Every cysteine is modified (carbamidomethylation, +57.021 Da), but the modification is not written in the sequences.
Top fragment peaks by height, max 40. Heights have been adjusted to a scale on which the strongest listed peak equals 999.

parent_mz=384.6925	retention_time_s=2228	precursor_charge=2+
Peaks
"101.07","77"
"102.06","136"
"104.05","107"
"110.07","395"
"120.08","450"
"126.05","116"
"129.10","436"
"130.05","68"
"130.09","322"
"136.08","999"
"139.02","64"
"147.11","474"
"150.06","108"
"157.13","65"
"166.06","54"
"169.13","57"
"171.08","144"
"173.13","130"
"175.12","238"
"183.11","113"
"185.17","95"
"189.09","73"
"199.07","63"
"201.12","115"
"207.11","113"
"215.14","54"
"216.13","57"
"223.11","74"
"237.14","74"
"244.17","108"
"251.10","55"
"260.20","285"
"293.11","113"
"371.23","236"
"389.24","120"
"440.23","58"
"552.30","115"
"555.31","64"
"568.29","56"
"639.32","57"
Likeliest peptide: HAADQAR
Conf.: 60%
Competing matches: something else, 40%
Peak identities: 175.12 y1; 101.07 Imm-Q; 110.07 Imm-H

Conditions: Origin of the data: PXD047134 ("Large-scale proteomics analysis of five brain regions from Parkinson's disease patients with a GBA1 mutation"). Organism(s): Homo sapiens. enzyme=trypsin. Instrument used: Q Exactive HF. Fragmentation used: HCD.